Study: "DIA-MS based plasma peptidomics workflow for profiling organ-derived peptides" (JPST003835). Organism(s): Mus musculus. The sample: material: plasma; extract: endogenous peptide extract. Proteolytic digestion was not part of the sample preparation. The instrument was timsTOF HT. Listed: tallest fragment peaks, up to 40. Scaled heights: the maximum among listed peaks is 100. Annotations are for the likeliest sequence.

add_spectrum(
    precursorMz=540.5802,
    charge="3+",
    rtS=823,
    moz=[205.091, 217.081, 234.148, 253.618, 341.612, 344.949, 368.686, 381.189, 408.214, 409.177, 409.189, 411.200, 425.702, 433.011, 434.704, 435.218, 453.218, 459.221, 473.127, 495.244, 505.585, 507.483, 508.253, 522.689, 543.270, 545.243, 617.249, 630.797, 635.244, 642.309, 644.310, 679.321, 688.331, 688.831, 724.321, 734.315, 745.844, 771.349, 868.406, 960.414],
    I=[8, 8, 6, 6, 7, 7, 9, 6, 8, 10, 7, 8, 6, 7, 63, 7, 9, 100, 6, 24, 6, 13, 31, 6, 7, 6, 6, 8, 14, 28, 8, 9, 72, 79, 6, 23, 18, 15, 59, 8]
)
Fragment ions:
mz,ion
217.081,a2
234.148,y2
408.214,y4
409.177,int. FSSS
411.200,int. SSHV
425.702,y8-H2O 2+
434.704,y8 2+
459.221,y13 3+
495.244,y5
508.253,int. PSSHV
630.797,y12-H2O 2+
635.244,b6-H2O
642.309,y6
679.321,y13-H2O 2+
688.331,y13 2+
688.831,y13 2+ iso1
734.315,b7-H2O
745.844,y14 2+
771.349,y7
868.406,y8
960.414,b9-H2O
Best hit: EDPSSHVPEFSSSSK (confidence 0.99)
PTMs: none
Formula: C68H102N18O28
Calculated mass: 1618.7111 Da
Matched intensity: 81%